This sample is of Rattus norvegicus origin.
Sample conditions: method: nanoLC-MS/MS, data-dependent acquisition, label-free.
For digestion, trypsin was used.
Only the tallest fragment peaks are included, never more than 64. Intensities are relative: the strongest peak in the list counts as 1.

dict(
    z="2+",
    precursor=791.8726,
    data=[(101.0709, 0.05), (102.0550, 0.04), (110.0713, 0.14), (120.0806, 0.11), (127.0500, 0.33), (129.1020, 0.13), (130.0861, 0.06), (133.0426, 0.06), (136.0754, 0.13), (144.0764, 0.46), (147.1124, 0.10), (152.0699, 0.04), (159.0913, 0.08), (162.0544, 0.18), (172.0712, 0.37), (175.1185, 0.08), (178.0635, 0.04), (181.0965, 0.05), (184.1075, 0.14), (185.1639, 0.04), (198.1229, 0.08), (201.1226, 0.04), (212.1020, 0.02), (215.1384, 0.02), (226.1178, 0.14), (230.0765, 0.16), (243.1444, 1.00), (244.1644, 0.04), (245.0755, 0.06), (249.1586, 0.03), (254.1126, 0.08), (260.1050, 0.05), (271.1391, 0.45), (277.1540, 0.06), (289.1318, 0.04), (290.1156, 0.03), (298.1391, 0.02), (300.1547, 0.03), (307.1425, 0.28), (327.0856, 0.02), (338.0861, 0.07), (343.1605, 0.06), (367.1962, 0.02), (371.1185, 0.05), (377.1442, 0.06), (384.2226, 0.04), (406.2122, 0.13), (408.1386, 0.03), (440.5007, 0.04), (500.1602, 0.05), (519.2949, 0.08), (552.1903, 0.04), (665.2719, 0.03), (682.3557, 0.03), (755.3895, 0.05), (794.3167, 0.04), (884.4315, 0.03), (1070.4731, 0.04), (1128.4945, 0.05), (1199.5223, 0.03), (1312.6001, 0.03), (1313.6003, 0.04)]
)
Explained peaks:
ion	m/z
y1+ +K	147.1124
y2+ +C(cam)	307.1425
y3+ +V	406.2122
y4+ +L	519.2949
y5+ +Y	682.3557
y9+	1070.4731
y10+ +E	1199.5223
y11+ +L	1312.6001
b1+ +(cam)-N	172.0712
b2+ +V	271.1391
b3+ +L	384.2226
y1-H2O+	129.1020
y1-NH3+	130.0861
y2-H2O+	289.1318
y2-NH3+	290.1156
b2-NH3+	254.1126
b3-NH3+	367.1962
a1+	144.0764
a2+	243.1444
internal DE	245.0755
internal YL-CO	249.1586
internal VC(cam)	260.1050
internal YL	277.1540
internal LEG	300.1547
internal DEY	408.1386
imm(E)	102.0550
imm(C(cam))	133.0426
imm(Y)	136.0754
y11+ isotope	1313.6003
Candidate: (cam)-NVLEGSDEYLVC(cam)K (good, 85%)
Formula: C67H107N17O25S
Monoisotopic mass: 1581.7345 Da
Precursor mass error: -2.4 ppm
Intensity explained: 62%
Bonds covered: 9 of 12
Precursor neutral mass: 1581.731 Da